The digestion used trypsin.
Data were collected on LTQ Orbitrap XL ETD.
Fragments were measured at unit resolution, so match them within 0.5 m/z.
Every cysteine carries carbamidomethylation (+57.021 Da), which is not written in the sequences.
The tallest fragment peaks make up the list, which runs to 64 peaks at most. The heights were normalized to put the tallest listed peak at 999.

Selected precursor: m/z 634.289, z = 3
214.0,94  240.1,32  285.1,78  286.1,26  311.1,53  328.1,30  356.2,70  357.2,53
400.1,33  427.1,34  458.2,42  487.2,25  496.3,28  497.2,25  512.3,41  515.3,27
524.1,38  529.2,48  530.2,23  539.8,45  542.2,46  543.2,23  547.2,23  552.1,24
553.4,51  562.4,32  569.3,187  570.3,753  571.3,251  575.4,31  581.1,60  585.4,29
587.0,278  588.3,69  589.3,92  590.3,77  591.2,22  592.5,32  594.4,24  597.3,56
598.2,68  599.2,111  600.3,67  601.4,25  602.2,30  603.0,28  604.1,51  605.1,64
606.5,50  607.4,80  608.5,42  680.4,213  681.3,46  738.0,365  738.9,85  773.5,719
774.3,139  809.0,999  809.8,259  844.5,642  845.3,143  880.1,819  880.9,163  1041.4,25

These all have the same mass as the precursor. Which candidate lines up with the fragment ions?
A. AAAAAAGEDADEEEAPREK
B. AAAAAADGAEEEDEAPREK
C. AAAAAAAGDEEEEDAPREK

The peptide is AAAAAADGAEEEDEAPREK (B). Number of matched b and y ions: 13 for A, 16 for B and 13 for C.

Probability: 99%
Peaks accounted for: y12^2 (680.4); y13^2 (738.0); y14^2 (773.5); y15^2 (809.0); y17^2 (880.1); b3 (214.0); b4 (285.1); b5 (356.2); b6 (427.1); b7 (542.2); b8 (599.2); b10^2 (400.1); y4-NH3 (512.3); y10-H2O^2 (607.4); b13^2 or y17^3 (587.0); y16^2 or y7 (844.5)